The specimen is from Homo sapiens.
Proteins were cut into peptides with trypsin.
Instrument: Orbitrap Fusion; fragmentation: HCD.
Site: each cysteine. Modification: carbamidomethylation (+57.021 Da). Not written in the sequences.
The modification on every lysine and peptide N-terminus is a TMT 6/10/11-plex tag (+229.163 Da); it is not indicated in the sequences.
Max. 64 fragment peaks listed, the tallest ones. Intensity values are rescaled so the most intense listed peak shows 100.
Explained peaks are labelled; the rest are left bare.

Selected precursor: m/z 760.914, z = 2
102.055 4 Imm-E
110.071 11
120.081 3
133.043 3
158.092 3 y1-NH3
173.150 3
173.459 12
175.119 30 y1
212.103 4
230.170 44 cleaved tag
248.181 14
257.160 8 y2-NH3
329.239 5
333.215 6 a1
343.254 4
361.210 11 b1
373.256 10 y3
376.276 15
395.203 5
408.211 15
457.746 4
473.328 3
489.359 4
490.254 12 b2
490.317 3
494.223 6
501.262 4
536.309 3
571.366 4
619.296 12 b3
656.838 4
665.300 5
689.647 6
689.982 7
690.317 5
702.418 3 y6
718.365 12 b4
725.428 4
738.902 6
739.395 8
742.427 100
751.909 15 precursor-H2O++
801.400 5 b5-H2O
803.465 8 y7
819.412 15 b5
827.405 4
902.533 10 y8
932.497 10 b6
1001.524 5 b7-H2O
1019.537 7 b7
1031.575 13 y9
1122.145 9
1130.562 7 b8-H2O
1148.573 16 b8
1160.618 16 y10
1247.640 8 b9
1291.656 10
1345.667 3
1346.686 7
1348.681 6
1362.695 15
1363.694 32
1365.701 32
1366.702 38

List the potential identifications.
MEEVTLSEVVR
Assignment confidence: 0.99

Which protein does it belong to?
Protein FAM170A (FAM170A, A1A519), residues 158 to 168.

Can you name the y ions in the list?
y1, y3, y6, y7, y8, y9 and y10.